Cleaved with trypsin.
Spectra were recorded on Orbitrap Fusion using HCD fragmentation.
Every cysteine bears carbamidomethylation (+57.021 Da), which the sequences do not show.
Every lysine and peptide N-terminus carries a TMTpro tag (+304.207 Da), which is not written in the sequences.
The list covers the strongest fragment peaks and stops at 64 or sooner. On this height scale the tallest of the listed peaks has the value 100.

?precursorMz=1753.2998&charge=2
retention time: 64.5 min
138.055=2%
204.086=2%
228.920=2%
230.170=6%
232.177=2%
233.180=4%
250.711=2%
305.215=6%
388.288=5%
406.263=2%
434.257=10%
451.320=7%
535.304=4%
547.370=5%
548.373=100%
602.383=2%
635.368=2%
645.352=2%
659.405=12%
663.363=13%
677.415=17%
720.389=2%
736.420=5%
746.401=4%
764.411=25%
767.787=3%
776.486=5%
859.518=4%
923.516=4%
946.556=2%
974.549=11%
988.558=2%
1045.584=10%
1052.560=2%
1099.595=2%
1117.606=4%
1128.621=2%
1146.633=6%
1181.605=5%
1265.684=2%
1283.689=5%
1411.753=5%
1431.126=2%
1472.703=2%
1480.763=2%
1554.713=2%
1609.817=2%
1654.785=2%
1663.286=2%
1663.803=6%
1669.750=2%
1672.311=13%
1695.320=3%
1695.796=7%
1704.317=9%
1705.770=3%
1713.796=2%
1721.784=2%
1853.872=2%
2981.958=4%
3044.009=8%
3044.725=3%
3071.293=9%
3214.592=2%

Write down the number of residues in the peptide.
24 residues long.

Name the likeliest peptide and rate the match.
{"ETQTPLATHQS(+79.97)EEDEEDEEM(+15.99)VEPK": "99%"}

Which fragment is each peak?
305.215 = whole tag, 406.263 = a1, 434.257 = b1, 451.320 = y1, 535.304 = b2, 548.373 = y2, 635.368 = a3, 645.352 = b3-H2O, 659.405 = y3-H2O, 663.363 = b3, 677.415 = y3, 736.420 = a4, 746.401 = b4-H2O, 764.411 = b4, 776.486 = y4, 859.518 = y5-CH4SO, 923.516 = y5, 946.556 = a6, 974.549 = b6, 988.558 = y6-CH4SO, 1045.584 = b7, 1052.560 = y6, 1117.606 = y7-CH4SO, 1128.621 = b8-H2O, 1146.633 = b8, 1181.605 = y7, 1265.684 = b9-H2O, 1283.689 = b9, 1411.753 = b10, 1480.763 = b11-H3PO4, 1554.713 = y10, 1609.817 = b12-H3PO4, 1669.750 = y11, 1853.872 = b14-H3PO4

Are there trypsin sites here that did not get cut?
There are none.

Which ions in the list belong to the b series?
b1, b2, b3, b4, b6, b7, b8, b9 and b10.